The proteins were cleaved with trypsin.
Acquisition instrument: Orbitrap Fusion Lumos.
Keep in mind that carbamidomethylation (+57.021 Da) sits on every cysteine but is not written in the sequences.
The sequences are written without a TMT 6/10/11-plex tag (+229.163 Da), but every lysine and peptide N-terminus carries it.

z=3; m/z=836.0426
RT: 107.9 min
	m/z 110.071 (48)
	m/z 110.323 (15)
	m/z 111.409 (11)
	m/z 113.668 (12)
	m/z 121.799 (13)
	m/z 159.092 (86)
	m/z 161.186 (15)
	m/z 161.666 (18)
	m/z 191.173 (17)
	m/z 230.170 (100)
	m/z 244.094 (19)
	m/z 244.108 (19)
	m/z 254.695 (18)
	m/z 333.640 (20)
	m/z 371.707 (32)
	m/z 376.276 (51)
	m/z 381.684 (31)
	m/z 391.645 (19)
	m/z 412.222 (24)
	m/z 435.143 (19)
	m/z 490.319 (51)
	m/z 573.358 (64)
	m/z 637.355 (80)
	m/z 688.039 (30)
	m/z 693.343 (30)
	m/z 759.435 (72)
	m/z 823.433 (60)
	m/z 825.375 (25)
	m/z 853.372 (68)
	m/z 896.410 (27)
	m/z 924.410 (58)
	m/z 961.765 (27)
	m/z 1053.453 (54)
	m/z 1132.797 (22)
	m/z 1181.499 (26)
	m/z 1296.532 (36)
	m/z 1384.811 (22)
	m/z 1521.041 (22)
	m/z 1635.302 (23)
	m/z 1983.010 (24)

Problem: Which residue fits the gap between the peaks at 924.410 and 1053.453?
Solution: A gap of 129.043 fits glutamate (E), residue mass 129.043.

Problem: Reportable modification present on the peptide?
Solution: Yes, the peptide is modified: oxidation on M15.

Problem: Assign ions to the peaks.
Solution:
159.09  W immonium
230.17  cleaved tag
244.09  int QD
244.11  int GW
376.28  y1
412.22  y4^2
490.32  y2
573.36  y3-CH4SO
637.36  y3
693.34  b4
759.44  y4-CH4SO
823.43  y4
825.38  a5
853.37  b5
896.41  a6
924.41  b6
1053.45  b7
1296.53  b9

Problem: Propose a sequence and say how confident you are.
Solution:
1) YEGNCAEQDGSGWWM[Oxidation]NK (confidence 0.99)

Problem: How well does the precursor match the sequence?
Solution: Calculated m/z: 836.0438; error: -1.4 ppm.

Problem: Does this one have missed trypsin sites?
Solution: No, none.

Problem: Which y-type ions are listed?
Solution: y1, y2, y3 and y4.